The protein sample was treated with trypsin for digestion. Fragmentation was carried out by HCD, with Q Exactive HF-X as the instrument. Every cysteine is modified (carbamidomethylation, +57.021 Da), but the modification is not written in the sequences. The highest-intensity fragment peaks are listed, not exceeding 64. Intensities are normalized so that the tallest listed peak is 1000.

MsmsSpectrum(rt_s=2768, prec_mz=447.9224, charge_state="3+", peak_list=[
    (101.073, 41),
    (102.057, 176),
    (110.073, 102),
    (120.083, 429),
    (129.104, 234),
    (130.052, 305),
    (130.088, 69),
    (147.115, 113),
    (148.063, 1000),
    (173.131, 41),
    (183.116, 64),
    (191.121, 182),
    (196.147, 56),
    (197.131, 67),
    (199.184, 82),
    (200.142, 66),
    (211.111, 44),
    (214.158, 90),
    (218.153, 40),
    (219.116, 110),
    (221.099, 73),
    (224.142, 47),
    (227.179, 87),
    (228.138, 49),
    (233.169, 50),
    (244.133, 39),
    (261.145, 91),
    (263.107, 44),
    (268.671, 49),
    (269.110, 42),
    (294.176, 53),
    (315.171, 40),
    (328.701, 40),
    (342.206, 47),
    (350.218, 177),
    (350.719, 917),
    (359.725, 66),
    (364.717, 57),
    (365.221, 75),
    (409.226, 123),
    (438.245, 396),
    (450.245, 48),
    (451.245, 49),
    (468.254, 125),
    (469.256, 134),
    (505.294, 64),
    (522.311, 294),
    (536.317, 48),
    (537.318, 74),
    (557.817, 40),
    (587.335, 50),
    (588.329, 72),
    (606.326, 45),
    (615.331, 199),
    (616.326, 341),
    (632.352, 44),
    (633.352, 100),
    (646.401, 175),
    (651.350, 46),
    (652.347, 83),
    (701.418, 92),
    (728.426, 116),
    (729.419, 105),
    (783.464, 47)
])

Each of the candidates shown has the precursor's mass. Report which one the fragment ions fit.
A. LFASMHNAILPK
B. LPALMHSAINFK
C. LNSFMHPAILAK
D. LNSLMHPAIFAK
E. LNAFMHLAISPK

Option D. Matched b and y ions: 1 for A, 2 for B, 5 for C, 9 for D and 3 for E.

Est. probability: 0.99
Explained peaks: 110.07: imm. H; 120.08: imm. F; 129.10: y(1)-H2O; 130.09: y(1)-NH3; 147.12: y(1); 183.12: y(3)++; 200.14: a(2); 211.11: b(2)-NH3; 218.15: y(2); 228.14: b(2); 315.17: b(3); 365.22: y(3); 557.82: y(10)++; 606.33: y(11)-NH3++; 646.40: y(6); 783.46: y(7)